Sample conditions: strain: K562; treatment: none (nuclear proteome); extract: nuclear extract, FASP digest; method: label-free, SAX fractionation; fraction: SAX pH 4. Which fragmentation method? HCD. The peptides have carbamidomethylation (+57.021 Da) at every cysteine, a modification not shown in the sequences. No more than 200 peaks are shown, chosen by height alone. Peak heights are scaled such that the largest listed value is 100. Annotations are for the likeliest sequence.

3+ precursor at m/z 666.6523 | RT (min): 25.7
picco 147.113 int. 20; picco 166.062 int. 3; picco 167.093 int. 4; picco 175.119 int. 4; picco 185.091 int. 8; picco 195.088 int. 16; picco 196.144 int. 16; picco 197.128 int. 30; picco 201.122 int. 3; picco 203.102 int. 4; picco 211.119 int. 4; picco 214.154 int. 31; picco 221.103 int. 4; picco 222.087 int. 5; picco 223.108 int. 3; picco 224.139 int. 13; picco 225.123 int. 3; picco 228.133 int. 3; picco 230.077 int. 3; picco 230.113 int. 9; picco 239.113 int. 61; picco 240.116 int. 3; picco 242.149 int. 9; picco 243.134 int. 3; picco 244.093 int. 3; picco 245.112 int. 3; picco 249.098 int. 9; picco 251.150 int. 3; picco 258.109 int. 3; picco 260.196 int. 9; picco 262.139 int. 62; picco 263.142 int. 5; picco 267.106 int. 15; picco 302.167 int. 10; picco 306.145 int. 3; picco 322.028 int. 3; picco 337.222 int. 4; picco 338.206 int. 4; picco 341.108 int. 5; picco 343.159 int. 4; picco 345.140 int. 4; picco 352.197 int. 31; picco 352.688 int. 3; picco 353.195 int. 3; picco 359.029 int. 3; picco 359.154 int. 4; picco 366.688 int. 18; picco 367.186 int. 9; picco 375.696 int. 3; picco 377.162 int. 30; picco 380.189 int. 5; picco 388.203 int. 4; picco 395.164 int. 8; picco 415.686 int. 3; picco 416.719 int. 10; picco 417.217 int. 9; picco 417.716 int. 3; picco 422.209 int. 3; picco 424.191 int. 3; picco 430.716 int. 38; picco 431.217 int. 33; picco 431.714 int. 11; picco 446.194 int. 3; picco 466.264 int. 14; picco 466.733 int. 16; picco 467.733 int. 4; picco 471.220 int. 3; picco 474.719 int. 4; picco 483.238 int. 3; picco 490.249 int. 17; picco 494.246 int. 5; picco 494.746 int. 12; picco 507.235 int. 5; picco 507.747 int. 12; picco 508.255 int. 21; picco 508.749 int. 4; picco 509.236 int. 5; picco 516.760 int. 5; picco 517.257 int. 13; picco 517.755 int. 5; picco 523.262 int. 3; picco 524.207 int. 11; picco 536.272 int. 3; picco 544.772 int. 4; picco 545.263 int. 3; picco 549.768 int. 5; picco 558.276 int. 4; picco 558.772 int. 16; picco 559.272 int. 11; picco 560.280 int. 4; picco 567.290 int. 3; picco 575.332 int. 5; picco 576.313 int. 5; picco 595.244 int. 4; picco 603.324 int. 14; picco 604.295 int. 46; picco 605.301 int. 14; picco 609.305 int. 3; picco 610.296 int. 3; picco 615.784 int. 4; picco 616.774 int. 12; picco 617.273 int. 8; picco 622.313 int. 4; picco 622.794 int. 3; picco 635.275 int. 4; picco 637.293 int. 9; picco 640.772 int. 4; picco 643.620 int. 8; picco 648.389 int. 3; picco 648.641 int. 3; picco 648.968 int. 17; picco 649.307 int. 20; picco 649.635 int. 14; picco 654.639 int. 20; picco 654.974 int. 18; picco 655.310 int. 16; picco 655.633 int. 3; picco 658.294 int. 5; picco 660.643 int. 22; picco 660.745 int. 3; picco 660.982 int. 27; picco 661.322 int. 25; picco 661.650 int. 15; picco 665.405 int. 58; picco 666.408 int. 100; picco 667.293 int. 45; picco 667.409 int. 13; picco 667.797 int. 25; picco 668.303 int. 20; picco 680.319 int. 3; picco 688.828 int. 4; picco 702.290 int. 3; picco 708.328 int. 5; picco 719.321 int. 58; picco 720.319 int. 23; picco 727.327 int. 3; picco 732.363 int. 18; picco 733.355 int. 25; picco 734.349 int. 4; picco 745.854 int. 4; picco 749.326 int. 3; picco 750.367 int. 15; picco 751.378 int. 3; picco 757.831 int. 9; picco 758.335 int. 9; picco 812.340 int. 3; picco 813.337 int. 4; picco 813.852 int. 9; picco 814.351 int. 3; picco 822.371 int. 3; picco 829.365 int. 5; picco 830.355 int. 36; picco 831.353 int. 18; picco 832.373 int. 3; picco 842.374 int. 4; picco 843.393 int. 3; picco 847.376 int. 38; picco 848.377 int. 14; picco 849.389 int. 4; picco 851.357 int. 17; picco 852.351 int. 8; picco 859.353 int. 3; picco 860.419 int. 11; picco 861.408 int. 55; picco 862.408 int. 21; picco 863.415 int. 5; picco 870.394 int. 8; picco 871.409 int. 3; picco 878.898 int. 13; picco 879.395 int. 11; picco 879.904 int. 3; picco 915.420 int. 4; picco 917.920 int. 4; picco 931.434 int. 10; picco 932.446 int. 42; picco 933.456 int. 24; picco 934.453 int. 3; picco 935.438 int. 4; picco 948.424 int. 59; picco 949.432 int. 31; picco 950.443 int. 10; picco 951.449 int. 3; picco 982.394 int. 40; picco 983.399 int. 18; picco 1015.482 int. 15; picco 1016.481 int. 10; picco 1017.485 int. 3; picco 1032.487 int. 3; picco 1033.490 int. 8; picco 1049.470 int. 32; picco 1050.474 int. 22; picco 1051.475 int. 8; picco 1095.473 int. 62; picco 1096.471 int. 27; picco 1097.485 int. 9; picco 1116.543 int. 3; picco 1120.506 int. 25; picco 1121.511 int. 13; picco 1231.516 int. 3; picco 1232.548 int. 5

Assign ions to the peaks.
y1 (147.113); internal TT-H2O (185.091); internal TT (203.102); a2 (214.154); b2-H2O (224.139); b2-NH3 (225.123); internal NL (228.133); internal DN (230.077); internal TQ (230.113); internal EH-CO (239.113); internal EH-CO iso1 (240.116); b2 (242.149); internal LE (243.134); internal QD (244.093); y2-NH3 (245.112); internal EH-H2O (249.098); internal EQ (258.109); y2 (262.139); y2 iso1 (263.142); internal EH (267.106); b5-H2O^2 (302.167); b3-H2O (337.222); b3-NH3 (338.206); internal DNL (343.159); internal TQD (345.140); y3-H2O (359.154); b6-H2O^2 (366.688); b6-H2O^2 iso1 (367.186); b6^2 (375.696); y3 (377.162); internal LEH (380.189); internal HEQ (395.164); y7^2 (424.191); b7-H2O^2 (430.716); b7-H2O^2 iso1 (431.217); b7-H2O^2 iso2 (431.714); b4-H2O (466.264); b8-NH3^2 (466.733); internal QDNL (471.220); y8^2 (474.719); y4 (490.249); internal LEHE (509.236); b9-H2O^2 (516.760); b9-NH3^2 (517.257); b9-NH3^2 iso1 (517.755); internal EHEQ (524.207); b10-H2O^2 (567.290); b5-H2O (603.324); y5 (604.295); y5 iso1 (605.301); y11-H2O^2 (615.784); precursor-H2O^3 (660.643); precursor-H2O^3 iso1 (660.982); precursor-H2O^3 iso2 (661.322); b12-H2O^2 (688.828); y6-NH3 (702.290); y6 (719.321); y6 iso1 (720.319); b6-H2O (732.363); b6-NH3 (733.355); b13-H2O^2 (745.854); y13-NH3^2 (749.326); b6 (750.367); y13^2 (757.831); y13^2 iso1 (758.335); y14-NH3^2 (813.852); y14-NH3^2 iso1 (814.351); y14^2 (822.371); y7-H2O (829.365); y7-NH3 (830.355); y7-NH3 iso1 (831.353); y7 (847.376); y7 iso1 (848.377); b7-H2O (860.419); b7-NH3 (861.408); b7-NH3 iso1 (862.408); b7-NH3 iso2 (863.415); y15-NH3^2 (870.394); y15^2 (878.898); y15^2 iso1 (879.395); y15^2 iso2 (879.904); b8-NH3 (932.446); b8-NH3 iso1 (933.456); b8-NH3 iso2 (934.453); y16^2 (935.438); y8 (948.424); y8 iso1 (949.432); y8 iso2 (950.443); y8 iso3 (951.449); b9-NH3 (1033.490); y9 (1049.470); y9 iso1 (1050.474); y9 iso2 (1051.475); y10 (1120.506); y10 iso1 (1121.511)

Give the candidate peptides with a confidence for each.
QLLEHEQATTQDNLDDK
Posterior probability: 0.99

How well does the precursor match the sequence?
Calculated m/z: 666.6519; error: +0.6 ppm.